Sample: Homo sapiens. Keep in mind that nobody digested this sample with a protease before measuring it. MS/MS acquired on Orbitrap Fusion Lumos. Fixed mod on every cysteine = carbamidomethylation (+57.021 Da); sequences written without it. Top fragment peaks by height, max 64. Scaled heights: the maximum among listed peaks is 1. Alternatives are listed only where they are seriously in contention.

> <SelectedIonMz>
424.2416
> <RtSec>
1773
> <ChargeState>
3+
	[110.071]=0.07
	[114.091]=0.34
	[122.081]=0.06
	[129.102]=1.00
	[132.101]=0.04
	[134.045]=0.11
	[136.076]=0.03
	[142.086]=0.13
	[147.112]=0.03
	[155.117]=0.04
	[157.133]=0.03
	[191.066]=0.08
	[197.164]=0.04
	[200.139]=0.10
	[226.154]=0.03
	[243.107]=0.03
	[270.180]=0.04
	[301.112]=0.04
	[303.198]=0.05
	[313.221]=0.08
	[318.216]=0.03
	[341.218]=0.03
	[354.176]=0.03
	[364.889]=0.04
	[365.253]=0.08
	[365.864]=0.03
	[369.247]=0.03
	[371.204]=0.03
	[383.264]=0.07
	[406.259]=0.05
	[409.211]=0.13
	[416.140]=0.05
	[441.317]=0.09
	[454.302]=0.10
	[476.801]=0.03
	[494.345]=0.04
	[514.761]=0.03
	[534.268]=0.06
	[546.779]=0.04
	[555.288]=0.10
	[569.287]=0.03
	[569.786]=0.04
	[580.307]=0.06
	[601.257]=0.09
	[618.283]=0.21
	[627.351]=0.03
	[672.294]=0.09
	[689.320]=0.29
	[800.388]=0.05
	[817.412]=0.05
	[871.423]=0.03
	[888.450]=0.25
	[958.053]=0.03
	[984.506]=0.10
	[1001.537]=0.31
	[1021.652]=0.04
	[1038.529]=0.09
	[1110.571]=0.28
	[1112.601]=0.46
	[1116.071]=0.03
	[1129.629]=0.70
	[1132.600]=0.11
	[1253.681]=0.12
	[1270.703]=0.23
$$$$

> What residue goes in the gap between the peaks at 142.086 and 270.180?
The observed gap, 128.094, agrees with the residue mass of lysine (K), 128.095.

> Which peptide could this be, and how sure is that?
[Acetyl]-VKLAKAGKNQGD
How sure: near certain
Next best: n/a

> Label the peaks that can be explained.
a(1) 114.091, y(1) 134.045, b(1) 142.086, y(2) 191.066, AK internal 200.139, NQ internal 243.107, b(2) 270.180, y(3)-H2O 301.112, KLA internal 313.221, b(6)-H2O(2+) 318.216, b(3)-H2O 365.253, KNQ internal 371.204, b(3) 383.264, y(8)(2+) 409.211, y(4)-NH3 416.140, KLAK internal 441.317, b(4) 454.302, b(9)(2+) 476.801, y(6)-NH3 601.257, y(6) 618.283, y(7)-NH3 672.294, y(7) 689.320, y(8)-NH3 800.388, y(8) 817.412, y(9)-NH3 871.423, y(9) 888.450, y(10)-NH3 984.506, y(10) 1001.537, y(11)-NH3 1112.601, y(11) 1129.629, precursor 1270.703

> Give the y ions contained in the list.
y1, y2, y6, y7, y8, y9, y10 and y11.

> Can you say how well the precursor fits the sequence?
The calculated m/z equals 424.2420; accordingly, the error equals -0.9 ppm.

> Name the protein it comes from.
Nucleolin (NCL, P19338), residues 2 to 13.